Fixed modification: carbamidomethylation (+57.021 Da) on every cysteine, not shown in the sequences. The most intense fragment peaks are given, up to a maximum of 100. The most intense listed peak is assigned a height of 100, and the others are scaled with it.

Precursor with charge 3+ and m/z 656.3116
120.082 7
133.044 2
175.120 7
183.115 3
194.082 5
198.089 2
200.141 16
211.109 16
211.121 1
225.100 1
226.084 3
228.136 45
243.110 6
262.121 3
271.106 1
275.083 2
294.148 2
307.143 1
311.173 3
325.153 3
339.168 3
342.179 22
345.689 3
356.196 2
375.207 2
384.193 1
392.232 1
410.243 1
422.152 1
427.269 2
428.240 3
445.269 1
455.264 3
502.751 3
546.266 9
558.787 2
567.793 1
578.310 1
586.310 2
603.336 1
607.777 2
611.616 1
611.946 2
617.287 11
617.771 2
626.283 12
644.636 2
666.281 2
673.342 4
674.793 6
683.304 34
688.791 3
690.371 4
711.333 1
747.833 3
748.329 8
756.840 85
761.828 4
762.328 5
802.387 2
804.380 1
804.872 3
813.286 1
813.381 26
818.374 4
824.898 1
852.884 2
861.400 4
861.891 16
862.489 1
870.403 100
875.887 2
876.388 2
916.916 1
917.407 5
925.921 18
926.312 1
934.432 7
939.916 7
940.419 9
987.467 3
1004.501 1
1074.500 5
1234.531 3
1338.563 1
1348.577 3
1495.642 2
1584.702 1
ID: VQNIFNCSGQESSAGGRR (confidence 99%)
Modifications: only the fixed ones
Formula: C78H127N29O29S
Mass error: +2.8 ppm
Share of listed intensity explained: 83%
Taxon: Trichoplusia ni
Measured neutral mass: 1965.913 Da
Stretches of unproven order: G9-E11, S13-A14, G15-R17
Ion assignments:
120.082  immonium F
133.044  immonium C(cam)
175.120  y1
200.141  a2
211.109  b2-NH3
228.136  b2
243.110  int. QN
262.121  int. FN
275.083  int. NC
325.153  b3-NH3
342.179  b3
345.689  y7^2
356.196  int. QNI
375.207  int. NIF
422.152  int. FNC
427.269  a4
428.240  y4-NH3
445.269  y4
455.264  b4
502.751  y10^2
546.266  y11^2
586.310  y6-NH3
603.336  y6
617.771  y12-NH3^2
626.283  y12^2
673.342  y7-NH3
674.793  y13-NH3^2
683.304  y13^2
690.371  y7
747.833  y14-H2O^2
748.329  y14-NH3^2
756.840  y14^2
802.387  y8-NH3
804.380  y15-H2O^2
804.872  y15-NH3^2
813.381  y15^2
861.400  y16-H2O^2
861.891  y16-NH3^2
870.403  y16^2
925.921  y17-NH3^2
934.432  y17^2
987.467  y10-NH3
1004.501  y10
1074.500  y11-NH3
1234.531  y12-NH3
1348.577  y13-NH3
1495.642  y14-NH3

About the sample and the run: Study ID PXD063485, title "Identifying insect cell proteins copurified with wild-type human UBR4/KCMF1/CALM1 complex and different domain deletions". The sample comes from Trichoplusia ni. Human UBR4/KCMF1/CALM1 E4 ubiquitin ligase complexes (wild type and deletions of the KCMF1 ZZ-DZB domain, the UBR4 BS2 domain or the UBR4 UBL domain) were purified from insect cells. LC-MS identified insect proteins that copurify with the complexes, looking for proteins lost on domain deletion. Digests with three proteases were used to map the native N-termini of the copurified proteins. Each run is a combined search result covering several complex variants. Sample details: strain: High Five cells; material: purified recombinant human UBR4/KCMF1/CALM1 complex with copurified insect proteins; extract: HisTrap affinity and size-exclusion purification. Protease used: trypsin. The spectra come from Orbitrap Exploris 480, and fragmentation was by HCD.